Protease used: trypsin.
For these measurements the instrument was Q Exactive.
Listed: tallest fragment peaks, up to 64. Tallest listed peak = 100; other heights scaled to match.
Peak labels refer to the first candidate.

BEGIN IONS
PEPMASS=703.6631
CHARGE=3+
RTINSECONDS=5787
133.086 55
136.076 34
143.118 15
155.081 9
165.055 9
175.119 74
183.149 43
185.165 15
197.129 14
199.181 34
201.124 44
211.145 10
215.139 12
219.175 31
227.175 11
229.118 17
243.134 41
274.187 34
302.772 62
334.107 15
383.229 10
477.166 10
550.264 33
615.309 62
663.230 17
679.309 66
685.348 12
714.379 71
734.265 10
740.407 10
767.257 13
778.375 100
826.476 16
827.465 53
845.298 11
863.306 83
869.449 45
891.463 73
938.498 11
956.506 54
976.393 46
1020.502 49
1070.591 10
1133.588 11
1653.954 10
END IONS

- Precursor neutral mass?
  Take the m/z, subtract 1.00728, multiply what remains by 3, and you get 2107.967 Da.

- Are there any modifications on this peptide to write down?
  Affirmative: oxidation on M3 and oxidation on M15.

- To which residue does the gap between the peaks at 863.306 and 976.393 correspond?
  Spacing 113.087 -> leucine or isoleucine (L/I), residue mass 113.084.

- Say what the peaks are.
  175.119 is y1 +R; 274.187 is y2 +V; 550.264 is y4 +M(ox)E; 679.309 is y5 +E; 778.375 is y6 +V; 891.463 is y7 +L; 1020.502 is y8 +E; 1133.588 is y9 +L; 334.107 is b3 +ADM(ox); 663.230 is b6 +VDD; 734.265 is b7 +A; 863.306 is b8 +E; 976.393 is b9 +L; 615.309 is y5-CH4SO; 714.379 is y6-CH4SO; 827.465 is y7-CH4SO; 956.506 is y8-CH4SO; 845.298 is b8-H2O; 199.181 is int LL-CO; 201.124 is int VE-CO; 215.139 is int EL-CO; 227.175 is int LL; 229.118 is int VE; 243.134 is int EL; 477.166 is int DM(ox)VD

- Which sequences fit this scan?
  ADM(ox)VDDAELLELVEM(ox)EVR (99%)

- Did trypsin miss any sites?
  No missed sites.

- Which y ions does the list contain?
  y1, y2, y4, y5, y6, y7, y8 and y9.